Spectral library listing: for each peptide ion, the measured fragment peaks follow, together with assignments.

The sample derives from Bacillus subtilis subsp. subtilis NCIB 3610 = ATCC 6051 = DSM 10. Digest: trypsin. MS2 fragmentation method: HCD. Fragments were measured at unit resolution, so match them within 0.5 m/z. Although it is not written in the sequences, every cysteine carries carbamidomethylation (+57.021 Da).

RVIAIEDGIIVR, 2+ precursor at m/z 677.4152
201.02:12,
211.08:34,
213.04:18,
217.14:26,
226.03:17,
228.10:15 a2,
229.22:12,
234.14:13,
242.04:12,
245.14:23,
251.09:16,
253.10:30,
257.09:20 y2-NH3,
260.96:13,
262.04:11,
284.20:16,
285.08:11,
310.94:13,
312.02:16,
314.81:12,
339.03:14,
343.92:12,
346.12:27,
366.14:21,
370.29:17,
392.05:12,
431.47:15,
440.09:15 b4,
457.15:13,
462.27:14,
472.24:13,
474.11:12,
479.26:20,
494.13:20,
495.24:13,
513.20:17,
536.30:12 b5-NH3,
553.46:20 b5,
557.29:100 y5,
558.25:21 y5 iso1,
560.33:15,
562.25:27,
564.10:19,
578.11:22,
586.27:13,
613.14:18,
620.26:15,
641.23:16,
654.39:12,
659.26:54,
660.14:29,
668.99:73,
672.16:12 y6,
797.42:67 b7,
801.30:14 y7,
854.33:26 b8,
855.29:11 b8 iso1,
939.42:17,
962.36:11,
967.43:30 b9,
985.52:17 y9,
1080.49:12 b10,
1151.59:12,
1197.51:18 y11
Certainty: 99%

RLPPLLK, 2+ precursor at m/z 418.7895
201.10:2,
211.23:4,
215.10:3,
218.75:6,
225.20:4,
232.77:15 b4++,
242.20:9 a2 or y2-H2O,
243.10:2,
244.09:2,
251.17:4,
253.08:5 b2-NH3,
254.01:2,
260.16:26 y2,
261.24:2,
270.16:19 b2,
272.18:2,
274.20:2,
275.22:2,
279.06:2,
290.12:5,
300.23:2,
304.19:6,
308.18:2,
317.25:2,
338.29:2,
362.85:3,
367.19:15 b3,
373.14:2 y3,
384.10:2,
387.25:3,
389.27:4,
391.13:3,
393.36:2,
401.23:8,
402.14:2,
410.11:9,
421.22:3,
446.15:4 b4-H2O,
464.22:4 b4,
470.19:4 y4,
478.54:2,
485.21:2,
549.29:41 a5 or y5-H2O,
550.38:5,
555.03:2,
556.18:2,
559.19:8,
560.35:4,
561.31:2,
567.29:10 y5,
576.21:3,
577.26:100 b5,
578.29:13 b5 iso1,
609.27:4,
625.22:2,
626.18:3,
627.13:2,
662.38:41 a6 or y6-H2O,
663.38:7,
689.69:2,
690.38:42 b6,
691.36:9 b6 iso1,
707.40:3,
708.47:6
Certainty: 98%